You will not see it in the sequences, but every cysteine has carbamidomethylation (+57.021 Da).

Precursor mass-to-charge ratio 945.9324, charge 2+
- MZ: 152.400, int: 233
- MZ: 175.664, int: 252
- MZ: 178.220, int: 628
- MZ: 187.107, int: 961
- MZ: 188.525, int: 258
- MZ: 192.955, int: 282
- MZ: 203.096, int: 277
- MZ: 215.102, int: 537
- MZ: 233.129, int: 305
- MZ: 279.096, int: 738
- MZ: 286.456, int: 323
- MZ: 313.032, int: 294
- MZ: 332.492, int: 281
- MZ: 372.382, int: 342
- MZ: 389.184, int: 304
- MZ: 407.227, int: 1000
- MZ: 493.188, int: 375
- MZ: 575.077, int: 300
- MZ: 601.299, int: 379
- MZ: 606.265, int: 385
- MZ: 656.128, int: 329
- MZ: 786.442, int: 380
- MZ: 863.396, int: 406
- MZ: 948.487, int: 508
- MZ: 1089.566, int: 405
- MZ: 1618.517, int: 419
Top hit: DVYDLCILDVM[Oxidation]MPYK (low, 50%); or DVYDLCILDVMM[Oxidation]PYK (low, 40%)
These differ only in where the modification sits.
Protein match: Two component transcriptional regulator, winged helix family (Fjoh_3460, A5FEA3)
Protein's organism: Flavobacterium johnsoniae
Observed mass: 1889.850 Da
What each peak is (first sequence): 187.107 a2, 215.102 b2, 407.227 y3, 493.188 b4, 606.265 b5, 948.487 y8-CH4SO

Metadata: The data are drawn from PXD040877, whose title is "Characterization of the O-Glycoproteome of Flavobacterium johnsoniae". Sample: Flavobacterium johnsoniae UW101. Conditions of this sample: strain: UW101; material: soluble fraction; extract: SDS-PAGE gel bands, trypsin digest. The protein sample was treated with trypsin for digestion. Instrument for these spectra: Orbitrap Fusion Lumos.